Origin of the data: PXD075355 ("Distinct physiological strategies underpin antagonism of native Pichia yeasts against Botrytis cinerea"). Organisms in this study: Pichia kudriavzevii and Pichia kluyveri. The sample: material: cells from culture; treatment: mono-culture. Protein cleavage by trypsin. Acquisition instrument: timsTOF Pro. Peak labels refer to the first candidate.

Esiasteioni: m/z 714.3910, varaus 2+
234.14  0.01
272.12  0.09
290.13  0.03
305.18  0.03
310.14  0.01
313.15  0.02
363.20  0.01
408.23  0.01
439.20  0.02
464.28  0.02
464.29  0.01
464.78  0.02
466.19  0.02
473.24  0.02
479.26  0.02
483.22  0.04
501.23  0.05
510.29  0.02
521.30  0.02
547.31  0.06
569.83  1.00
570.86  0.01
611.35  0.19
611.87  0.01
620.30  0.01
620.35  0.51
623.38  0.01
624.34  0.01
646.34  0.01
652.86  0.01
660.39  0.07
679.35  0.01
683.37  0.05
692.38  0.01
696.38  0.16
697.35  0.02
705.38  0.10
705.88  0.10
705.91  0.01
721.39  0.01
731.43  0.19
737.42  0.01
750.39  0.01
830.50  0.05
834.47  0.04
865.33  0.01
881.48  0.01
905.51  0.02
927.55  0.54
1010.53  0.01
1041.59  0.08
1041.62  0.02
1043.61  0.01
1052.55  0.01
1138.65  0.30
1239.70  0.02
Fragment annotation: {"234.14": "y2+ +SK", "305.18": "y3+ +A", "547.31": "y5+ +EI", "660.39": "y6+ +L", "731.43": "y7+ +A", "830.50": "y8+ +V", "927.55": "y9+ +P", "464.28": "y9++", "1041.59": "y10+ +N", "521.30": "y10++", "1138.65": "y11+ +P", "569.83": "y11++", "1239.70": "y12+ +T", "620.35": "y12++", "290.13": "b3+ +STT", "501.23": "b5+ +PN", "697.35": "b7+ +PV", "881.48": "b9+ +AL", "1010.53": "b10+ +E", "611.35": "y12-H2O++", "272.12": "b3-H2O+", "483.22": "b5-H2O+", "679.35": "b7-H2O+", "750.39": "b8-H2O+", "473.24": "a5+", "705.38": "parent-H2O++", "705.88": "parent-NH3++", "313.15": "int TPN", "408.23": "int PNPV", "479.26": "int PNPVA", "510.29": "int PVALE", "623.38": "int PVALEI"}
Suggested sequence: STTPNPVALEIASK
Confidence: very high
PTMs: none | Chemical formula: C62H106N16O22 | Precursor mass error: +0.5 ppm | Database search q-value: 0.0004 | Taxon: Pichia kluyveri | Measured neutral mass: 1426.767 Da | Order taken from the database: S1-T2, S13-K14